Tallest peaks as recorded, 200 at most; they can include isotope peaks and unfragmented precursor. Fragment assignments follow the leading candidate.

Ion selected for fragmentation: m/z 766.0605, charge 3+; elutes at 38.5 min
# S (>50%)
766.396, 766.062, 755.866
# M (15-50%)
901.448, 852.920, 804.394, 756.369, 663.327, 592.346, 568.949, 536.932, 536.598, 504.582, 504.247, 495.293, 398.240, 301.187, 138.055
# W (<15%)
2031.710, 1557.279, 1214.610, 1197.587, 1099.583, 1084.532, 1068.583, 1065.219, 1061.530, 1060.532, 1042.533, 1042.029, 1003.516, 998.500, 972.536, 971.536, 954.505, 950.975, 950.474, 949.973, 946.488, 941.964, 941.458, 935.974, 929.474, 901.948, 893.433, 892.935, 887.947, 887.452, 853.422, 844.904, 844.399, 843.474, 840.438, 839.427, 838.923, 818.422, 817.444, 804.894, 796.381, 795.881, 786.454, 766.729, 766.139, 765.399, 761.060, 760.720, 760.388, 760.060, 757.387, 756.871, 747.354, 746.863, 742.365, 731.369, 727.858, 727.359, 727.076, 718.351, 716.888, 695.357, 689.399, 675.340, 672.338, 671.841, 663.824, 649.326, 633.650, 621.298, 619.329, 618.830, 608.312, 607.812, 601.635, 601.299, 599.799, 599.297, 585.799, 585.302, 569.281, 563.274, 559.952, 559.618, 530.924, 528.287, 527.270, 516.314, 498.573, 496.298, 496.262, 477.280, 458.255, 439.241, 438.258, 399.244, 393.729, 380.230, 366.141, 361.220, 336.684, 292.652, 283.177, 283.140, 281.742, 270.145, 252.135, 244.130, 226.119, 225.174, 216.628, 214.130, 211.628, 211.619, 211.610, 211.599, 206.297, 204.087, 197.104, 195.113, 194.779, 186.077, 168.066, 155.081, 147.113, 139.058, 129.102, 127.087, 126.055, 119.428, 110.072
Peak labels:
147.11  y1 +K
301.19  y3 +PG
398.24  y4 +P
495.29  y5 +P
592.35  y6 +P
689.40  y7 +P
786.45  y8 +P
393.73  y8^2
843.47  y9 +G
971.54  y10 +Q
1099.58  y11 +Q
618.83  y12^2 +H
929.47  y19^2
1042.03  y21^2 +PQ
214.13  b2 +GR
439.24  b4 +PQ
496.26  b5 +G
818.42  b8 +PPQ
946.49  b9 +Q
1003.52  b10 +G
1060.53  b11 +G
1197.59  b12 +H
599.30  b12^2
663.33  b13^2 +Q
727.36  b14^2 +Q
755.87  b15^2 +G
804.39  b16^2 +P
852.92  b17^2 +P
901.45  b18^2 +P
949.97  b19^2 +P
998.50  b20^2 +P
129.10  y1-18
283.18  y3-18
380.23  y4-18
954.51  y10-17
731.37  y15-17^2
197.10  b2-17
211.61  b4-17^2
336.68  b7-18^2
718.35  b14-18^2
746.86  b15-18^2
747.35  b15-17^2
795.88  b16-17^2
844.40  b17-17^2
892.94  b18-17^2
941.46  b19-17^2
760.06  p-18^3
760.39  p-17^3
766.06  p^3
127.09  internal-GP-28
155.08  internal-GP
195.11  internal-PP
226.12  internal-PQ
252.14  internal-GPP
283.14  internal-PQG
110.07  imm. H
399.24  y4 iso1
496.30  y5 iso1
599.80  b12^2 iso1
619.33  y12^2 iso1
663.82  b13^2 iso1
727.86  b14^2 iso1
756.37  b15^2 iso1
756.87  b15^2 iso2
760.72  p-17^3 iso1
761.06  p-17^3 iso2
766.40  p^3 iso1
766.73  p^3 iso2
796.38  b16-17^2 iso1
804.89  b16^2 iso1
844.90  b17-17^2 iso1
853.42  b17^2 iso1
893.43  b18-17^2 iso1
901.95  b18^2 iso1
941.96  b19-17^2 iso1
950.47  b19^2 iso1
950.98  b19^2 iso2
972.54  y10 iso1
1042.53  y21^2 iso1
1061.53  b11 iso1
Candidates:
1) GRPQGPPQQGGHQQGPPPPPPGK (confidence 0.99)
Chemical formula: C100H154N34O29; Theoretical neutral mass: 2295.1621 Da; Error: -1.1 ppm; Explained intensity: 69%; Bond coverage: 17 of 22; From protein: Salivary acidic proline-rich phosphoprotein 1/2 (PRH1, P02810); Taxon: Homo sapiens

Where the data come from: Origin (species): Homo sapiens. Conditions of this sample: material: stimulated saliva; extract: LysC and trypsin digest; method: nano-LC C18 reversed phase, Q Exactive HF, top12 DDA HCD. The proteins underwent trypsin digestion. Dissociation method: HCD.